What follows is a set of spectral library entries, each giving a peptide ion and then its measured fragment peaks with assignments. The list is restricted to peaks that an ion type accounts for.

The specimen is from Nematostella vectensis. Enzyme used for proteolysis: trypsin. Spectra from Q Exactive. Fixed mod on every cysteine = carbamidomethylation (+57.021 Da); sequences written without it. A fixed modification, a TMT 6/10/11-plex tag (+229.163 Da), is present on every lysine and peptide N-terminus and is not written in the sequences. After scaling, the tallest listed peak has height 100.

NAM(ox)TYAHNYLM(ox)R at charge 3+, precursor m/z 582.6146
(110.07,100) <imm H>
(112.09,4) <imm R-NH3>
(136.08,69) <imm Y>
(158.09,5) <y1-NH3>
(175.12,23) <y1>
(230.17,43) <whole tag>
(258.16,4) <y2-CH4SO>
(316.22,7) <a1>
(344.21,6) <b1>
(371.24,6) <y3-CH4SO>
(415.25,18) <b2>
(498.29,9) <b3-CH4SO>
(562.28,8) <b3>
(598.30,4) <y4>
(599.33,19) <b4-CH4SO>
(648.34,43) <y5-CH4SO>
(712.34,10) <y5>
(762.40,18) <b5-CH4SO>
(785.40,44) <y6-CH4SO>
(849.40,8) <y6>
(970.49,5) <b7-CH4SO>
(1034.49,5) <b7>
(1084.53,12) <b8-CH4SO>
(1148.53,7) <b8>
Chance of being right: 99%

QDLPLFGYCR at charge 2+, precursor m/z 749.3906
(101.07,3) <imm Q>
(112.09,8) <imm R-NH3>
(120.08,19) <imm F>
(133.04,11) <imm C(cam)>
(136.08,25) <imm Y>
(158.09,7) <y1-NH3>
(175.12,31) <y1>
(183.15,6) <internal LP-CO>
(211.14,6) <internal LP>
(230.17,44) <whole tag>
(318.12,22) <y2-NH3>
(324.10,3) <internal YC>
(330.23,15) <a1>
(335.15,4) <y2>
(358.23,22) <b1>
(415.23,3) <internal PLFG>
(473.25,100) <b2>
(481.18,5) <y3-NH3>
(538.21,6) <y4-NH3>
(555.23,9) <y4>
(558.34,9) <a3>
(578.29,3) <internal PLFGY>
(586.34,43) <b3>
(683.39,9) <b4>
(685.27,7) <y5-NH3>
(702.30,7) <y5>
(740.38,3) <parent-H2O^2>
(768.48,7) <a5>
(796.47,25) <b5>
(815.38,4) <y6>
(895.41,8) <y7-NH3>
(912.44,46) <y7>
(915.55,5) <a6>
(943.54,10) <b6>
(1000.56,20) <b7>
(1008.49,4) <y8-NH3>
(1025.52,73) <y8>
(1135.63,3) <a8>
(1140.55,18) <y9>
(1163.63,5) <b8>
Chance of being right: 99%